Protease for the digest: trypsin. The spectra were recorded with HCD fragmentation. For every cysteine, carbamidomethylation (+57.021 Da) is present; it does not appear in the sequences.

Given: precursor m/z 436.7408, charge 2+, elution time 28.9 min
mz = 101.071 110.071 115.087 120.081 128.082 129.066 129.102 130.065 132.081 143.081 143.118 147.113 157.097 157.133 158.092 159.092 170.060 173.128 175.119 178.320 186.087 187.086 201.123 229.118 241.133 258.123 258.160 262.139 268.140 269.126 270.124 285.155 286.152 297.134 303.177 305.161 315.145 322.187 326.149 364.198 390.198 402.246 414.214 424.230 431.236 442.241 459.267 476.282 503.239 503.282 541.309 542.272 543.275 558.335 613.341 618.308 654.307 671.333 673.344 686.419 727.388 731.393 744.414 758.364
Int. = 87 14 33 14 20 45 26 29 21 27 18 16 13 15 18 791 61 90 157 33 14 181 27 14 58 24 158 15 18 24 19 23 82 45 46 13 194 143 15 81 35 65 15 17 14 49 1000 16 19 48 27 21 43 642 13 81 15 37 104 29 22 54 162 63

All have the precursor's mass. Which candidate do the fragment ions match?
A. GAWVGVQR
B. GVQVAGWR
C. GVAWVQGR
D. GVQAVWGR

A.

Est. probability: 0.99
Marked peaks: 175.119: y1, 303.177: y2, 402.246: y3, 459.267: y4, 558.335: y5, 744.414: y6, 129.066: b2, 315.145: b3, 414.214: b4, 158.092: y1-17, 286.152: y2-17, 442.241: y4-17, 541.309: y5-17, 727.388: y6-17, 364.198: y6-17^2, 297.134: b3-18, 101.071: a2, 129.102: int VG-28, 157.097: int VG, 258.123: int AW, 285.155: int GVQ, 159.092: immonium W
Probably co-isolated: AAIDLGADK (2+), giving 143.081: b2, 147.113: y1, 262.139: y2, 390.198: y4, 503.282: y5, 618.308: y6, 731.393: y7